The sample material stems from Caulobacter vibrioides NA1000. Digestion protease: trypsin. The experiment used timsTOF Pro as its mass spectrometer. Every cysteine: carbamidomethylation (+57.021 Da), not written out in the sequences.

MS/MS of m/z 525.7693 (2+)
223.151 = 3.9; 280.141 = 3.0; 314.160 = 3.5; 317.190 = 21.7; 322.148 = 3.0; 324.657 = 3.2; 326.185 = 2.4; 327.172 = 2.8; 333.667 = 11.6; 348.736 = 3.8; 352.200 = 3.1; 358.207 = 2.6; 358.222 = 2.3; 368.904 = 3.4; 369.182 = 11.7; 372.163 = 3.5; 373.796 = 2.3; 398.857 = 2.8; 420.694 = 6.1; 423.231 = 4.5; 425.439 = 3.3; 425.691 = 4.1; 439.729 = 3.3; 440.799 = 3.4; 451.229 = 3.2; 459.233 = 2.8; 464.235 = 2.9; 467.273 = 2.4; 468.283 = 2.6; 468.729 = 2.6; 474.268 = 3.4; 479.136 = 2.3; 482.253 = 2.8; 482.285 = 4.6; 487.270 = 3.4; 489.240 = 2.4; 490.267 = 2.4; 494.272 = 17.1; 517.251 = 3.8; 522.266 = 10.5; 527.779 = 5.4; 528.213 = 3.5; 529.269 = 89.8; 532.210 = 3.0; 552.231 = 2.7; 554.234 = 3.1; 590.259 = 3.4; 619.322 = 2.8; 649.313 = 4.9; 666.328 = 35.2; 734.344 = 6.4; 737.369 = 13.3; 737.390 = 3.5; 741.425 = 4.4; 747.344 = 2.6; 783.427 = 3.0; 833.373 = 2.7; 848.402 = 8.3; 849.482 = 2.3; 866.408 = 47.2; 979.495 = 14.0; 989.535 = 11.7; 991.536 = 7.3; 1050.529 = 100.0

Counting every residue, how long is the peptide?
10 residues.

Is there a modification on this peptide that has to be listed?
The answer is no.

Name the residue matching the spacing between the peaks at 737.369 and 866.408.
With a residue mass of 129.043, glutamate (E) matches the gap of 129.039.

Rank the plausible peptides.
ALEAHPDAAR
Est. probability: 0.99

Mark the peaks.
317.19  y3+
333.67  y6++
369.18  y7++
451.23  LEAH internal
494.27  a5+
517.25  p-NH3++
522.27  b5+
529.27  y5+
619.32  b6+
649.31  y6-NH3+
666.33  y6+
734.34  b7+
737.37  y7+
848.40  y8-H2O+
866.41  y8+
979.50  y9+
1050.53  p+

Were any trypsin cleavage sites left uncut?
No missed cleavages.

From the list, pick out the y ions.
y3, y5, y6, y7, y8 and y9.

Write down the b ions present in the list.
b5, b6 and b7.